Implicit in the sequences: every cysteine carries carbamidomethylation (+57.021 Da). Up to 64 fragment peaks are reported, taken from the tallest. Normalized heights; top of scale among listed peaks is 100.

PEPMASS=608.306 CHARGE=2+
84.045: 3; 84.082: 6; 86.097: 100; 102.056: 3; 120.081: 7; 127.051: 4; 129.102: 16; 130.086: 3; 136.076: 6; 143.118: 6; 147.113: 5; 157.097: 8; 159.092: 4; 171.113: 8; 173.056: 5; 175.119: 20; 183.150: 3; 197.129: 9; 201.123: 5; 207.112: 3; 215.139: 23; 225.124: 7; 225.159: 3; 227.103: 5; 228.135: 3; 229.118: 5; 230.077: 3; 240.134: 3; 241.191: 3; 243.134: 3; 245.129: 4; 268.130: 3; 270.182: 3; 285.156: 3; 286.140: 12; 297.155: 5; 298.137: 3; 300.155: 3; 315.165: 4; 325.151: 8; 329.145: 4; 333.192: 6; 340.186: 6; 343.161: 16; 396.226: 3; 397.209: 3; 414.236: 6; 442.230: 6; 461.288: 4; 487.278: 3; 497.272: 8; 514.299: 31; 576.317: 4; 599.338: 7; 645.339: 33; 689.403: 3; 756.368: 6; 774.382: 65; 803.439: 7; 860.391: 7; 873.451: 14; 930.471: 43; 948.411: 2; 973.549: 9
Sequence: GDLGVEMPLER - 99%
Calculated monoisotopic mass: 1214.5965 Da; Share of listed intensity explained: 71%; Bonds covered: 7 of 10; Observed mass: 1214.597 Da
Peak identities: y_1 (175.119), y_4 (514.299), y_5 (645.339), y_6 (774.382), y_7 (873.451), y_8 (930.471), b_2 (173.056), b_3 (286.140), b_4 (343.161), b_5 (442.230), y_4-NH3 (497.272), y_6-H2O (756.368), b_3-H2O (268.130), b_4-H2O (325.151), a_4 (315.165), a_5 (414.236), int(GV-CO) (129.102), int(LG-CO) (143.118), int(GV) (157.097), int(LG) (171.113), int(DL-CO) (201.123), int(DL) (229.118), int(LGV) (270.182), int(PLE) (340.186), imm(E-H2O) (84.045), imm(L/I) (86.097), imm(E) (102.056)
Further peaks fit a co-eluting peptide: ELGLNLDKWK (2+, m/z 608.34): y_1 (147.113), b_2 (243.134), b_3 (300.155), y_2 (333.192), y_3 (461.288), y_4 (576.317), y_5 (689.403), y_6 (803.439), y_8 (973.549)

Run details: The biological material was derived from Myxococcus xanthus DK 1622. Recorded for this sample: strain: DK1622 derivative. The protease here was trypsin. Instrument | Q Exactive.